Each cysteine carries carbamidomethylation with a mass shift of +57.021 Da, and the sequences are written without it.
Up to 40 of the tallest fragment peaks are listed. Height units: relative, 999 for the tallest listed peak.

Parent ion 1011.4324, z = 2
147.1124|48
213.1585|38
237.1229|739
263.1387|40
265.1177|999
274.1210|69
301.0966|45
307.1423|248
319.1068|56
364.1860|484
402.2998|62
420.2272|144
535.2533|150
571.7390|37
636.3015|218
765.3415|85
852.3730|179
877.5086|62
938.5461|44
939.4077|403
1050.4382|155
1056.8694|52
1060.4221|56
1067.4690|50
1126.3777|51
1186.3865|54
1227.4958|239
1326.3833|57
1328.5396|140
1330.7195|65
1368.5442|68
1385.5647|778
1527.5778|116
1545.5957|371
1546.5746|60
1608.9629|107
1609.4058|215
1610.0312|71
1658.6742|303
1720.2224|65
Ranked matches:
* TYVLCGTCQSSETDLCK: confident
Calculated mass: 2020.8540 Da | Precursor mass error: -1.9 ppm | Bond coverage: 15 of 16 | Protein match: Eukaryotic translation initiation factor 2 subunit 2 (C4QPK4) | Organism: Schistosoma mansoni
Fragment annotation: y1 at 147.11 | internal VL at 213.16 | a2 at 237.12 | internal YV at 263.14 | b2 at 265.12 | internal LC at 274.12 | internal CGT-H2O at 301.10 | y2 at 307.14 | internal CGT at 319.11 | b3 at 364.19 | y3 at 420.23 | y4 at 535.25 | y5 at 636.30 | y6 at 765.34 | y7 at 852.37 | y8 at 939.41 | y9-NH3 at 1050.44 | y9 at 1067.47 | y10 at 1227.50 | y11 at 1328.54 | b12-H2O at 1368.54 | y12 at 1385.56 | y13-H2O at 1527.58 | y13 at 1545.60 | y14 at 1658.67

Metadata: The sample comes from Schistosoma mansoni. The sample: material: esophageal fragment of adult worm; time: adult, 45 days after mouse infection. Digest: trypsin. Instrument = Q Exactive HF.